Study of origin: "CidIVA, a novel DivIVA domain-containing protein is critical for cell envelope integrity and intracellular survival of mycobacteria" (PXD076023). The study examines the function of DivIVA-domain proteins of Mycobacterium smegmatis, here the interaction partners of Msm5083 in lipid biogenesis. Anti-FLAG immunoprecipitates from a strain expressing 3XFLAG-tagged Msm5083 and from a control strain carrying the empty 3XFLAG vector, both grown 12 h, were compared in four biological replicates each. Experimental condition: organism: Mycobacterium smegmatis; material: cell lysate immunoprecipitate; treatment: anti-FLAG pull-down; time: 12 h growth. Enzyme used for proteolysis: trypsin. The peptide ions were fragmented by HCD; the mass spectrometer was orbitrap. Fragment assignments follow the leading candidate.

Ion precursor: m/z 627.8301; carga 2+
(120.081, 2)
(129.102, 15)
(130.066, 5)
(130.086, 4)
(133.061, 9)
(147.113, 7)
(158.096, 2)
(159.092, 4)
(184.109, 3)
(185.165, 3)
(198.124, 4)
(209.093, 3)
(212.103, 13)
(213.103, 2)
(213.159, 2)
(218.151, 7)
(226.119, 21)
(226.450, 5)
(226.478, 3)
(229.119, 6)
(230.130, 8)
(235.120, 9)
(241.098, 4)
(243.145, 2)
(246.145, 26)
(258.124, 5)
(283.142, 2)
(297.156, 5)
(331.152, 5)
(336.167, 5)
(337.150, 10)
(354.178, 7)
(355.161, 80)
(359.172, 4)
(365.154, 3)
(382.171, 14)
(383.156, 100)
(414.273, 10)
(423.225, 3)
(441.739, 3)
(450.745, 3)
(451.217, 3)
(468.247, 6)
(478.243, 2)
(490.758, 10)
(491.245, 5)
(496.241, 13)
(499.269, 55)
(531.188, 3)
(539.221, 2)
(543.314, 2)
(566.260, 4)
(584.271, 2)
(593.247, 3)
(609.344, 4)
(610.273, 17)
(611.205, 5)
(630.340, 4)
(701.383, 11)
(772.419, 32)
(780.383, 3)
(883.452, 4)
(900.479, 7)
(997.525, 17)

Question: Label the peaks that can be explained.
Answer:
* 147.113 = y1 +K
* 218.151 = y2 +A
* 414.273 = y4 +PV
* 543.314 = y5 +E
* 630.340 = y6 +S
* 701.383 = y7 +A
* 772.419 = y8 +A
* 900.479 = y9 +Q
* 450.745 = y9++
* 997.525 = y10 +P
* 499.269 = y10++
* 258.124 = b2 +WA
* 129.102 = y1-H2O
* 130.086 = y1-NH3
* 883.452 = y9-NH3
* 441.739 = y9-H2O++
* 490.758 = y10-NH3++
* 230.130 = a2
* 297.156 = int. APQ
* 584.271 = int. PQAASE
* 159.092 = imm. W

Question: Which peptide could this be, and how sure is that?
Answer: WAPQAASEPVAK (prob. 0.99)

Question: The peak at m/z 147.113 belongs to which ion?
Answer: For m/z 147.113, the assignment is y1: the last residue (K), charge 1+.